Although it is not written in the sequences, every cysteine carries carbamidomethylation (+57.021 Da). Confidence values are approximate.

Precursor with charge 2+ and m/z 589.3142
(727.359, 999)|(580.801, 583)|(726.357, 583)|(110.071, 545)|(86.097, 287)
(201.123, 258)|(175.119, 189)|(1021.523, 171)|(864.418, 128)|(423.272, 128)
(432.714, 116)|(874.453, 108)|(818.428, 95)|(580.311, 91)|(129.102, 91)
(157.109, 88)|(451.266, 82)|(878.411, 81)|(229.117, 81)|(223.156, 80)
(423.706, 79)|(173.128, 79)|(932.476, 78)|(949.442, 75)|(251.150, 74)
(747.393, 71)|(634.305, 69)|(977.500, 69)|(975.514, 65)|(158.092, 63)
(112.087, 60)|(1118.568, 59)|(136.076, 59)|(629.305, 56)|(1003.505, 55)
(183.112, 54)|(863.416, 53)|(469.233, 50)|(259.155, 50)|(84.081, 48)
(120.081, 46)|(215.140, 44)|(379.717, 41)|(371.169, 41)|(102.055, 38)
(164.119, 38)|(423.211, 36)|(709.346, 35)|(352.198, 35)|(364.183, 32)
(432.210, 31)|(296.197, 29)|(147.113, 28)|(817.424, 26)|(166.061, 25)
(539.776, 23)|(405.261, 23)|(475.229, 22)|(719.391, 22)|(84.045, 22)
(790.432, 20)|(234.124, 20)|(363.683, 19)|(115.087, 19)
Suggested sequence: RFGSWIANAR (prob. 99%)
Modifications: none; Organism: Sordaria macrospora; Order not fixed by the main ion series: S4-W5
Peak labels:
y1	175.119
y7	817.424
y8	874.453
y9	1021.523
b5	634.305
b6	747.393
b7	818.428
b8	932.476
b9	1003.505
y1-H2O	157.109
y1-NH3	158.092
a7	790.432
a9	975.514
p-H2O++	580.311
p-NH3++	580.801
imm(L/I)	86.097
imm(R-NH3)	112.087
imm(F)	120.081

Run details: The sample is from Sordaria macrospora. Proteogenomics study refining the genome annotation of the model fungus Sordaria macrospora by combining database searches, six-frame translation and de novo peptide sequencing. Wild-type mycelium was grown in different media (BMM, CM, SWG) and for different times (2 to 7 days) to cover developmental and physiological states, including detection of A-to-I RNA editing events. Sample details: strain: R19027 (wild type); genotype: wild type; genome: PRJNA391581; material: mycelium; time: 7 days; medium: BMM liquid medium; method: trypsin digestion, pH 8. The protease here was trypsin.